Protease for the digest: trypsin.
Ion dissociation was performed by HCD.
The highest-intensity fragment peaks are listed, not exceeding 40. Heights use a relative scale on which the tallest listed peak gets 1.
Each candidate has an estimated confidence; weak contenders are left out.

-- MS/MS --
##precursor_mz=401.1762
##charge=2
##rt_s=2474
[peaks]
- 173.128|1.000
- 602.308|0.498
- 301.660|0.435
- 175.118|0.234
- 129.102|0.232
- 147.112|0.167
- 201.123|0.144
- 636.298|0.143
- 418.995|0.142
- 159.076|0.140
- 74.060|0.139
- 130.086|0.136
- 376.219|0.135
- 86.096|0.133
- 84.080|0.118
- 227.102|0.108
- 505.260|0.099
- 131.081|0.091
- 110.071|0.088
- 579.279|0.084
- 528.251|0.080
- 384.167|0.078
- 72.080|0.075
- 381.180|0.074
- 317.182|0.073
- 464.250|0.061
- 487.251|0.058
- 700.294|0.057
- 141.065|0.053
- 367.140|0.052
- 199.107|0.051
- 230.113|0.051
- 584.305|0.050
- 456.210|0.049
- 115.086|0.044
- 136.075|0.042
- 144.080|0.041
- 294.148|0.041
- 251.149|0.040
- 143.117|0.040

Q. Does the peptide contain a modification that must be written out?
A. Yes. To report: oxidation on M6.

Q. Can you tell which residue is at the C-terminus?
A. K = lysine.

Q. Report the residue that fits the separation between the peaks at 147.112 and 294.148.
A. The two peaks differ by 147.036; this matches methionine (M) with oxidation, residue mass 147.035.

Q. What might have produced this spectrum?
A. TGDFSM[Oxidation]K [99%]

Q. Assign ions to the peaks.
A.
147.112  y1 +K
294.148  y2 +M[Oxidation]
381.180  y3 +S
528.251  y4 +F
700.294  y6 +GD
159.076  b2 +TG
129.102  y1-H2O
130.086  y1-NH3
317.182  y3-CH4SO
464.250  y4-CH4SO
579.279  y5-CH4SO
636.298  y6-CH4SO
141.065  b2-H2O
74.060  a1
131.081  a2
84.080  imm K-NH3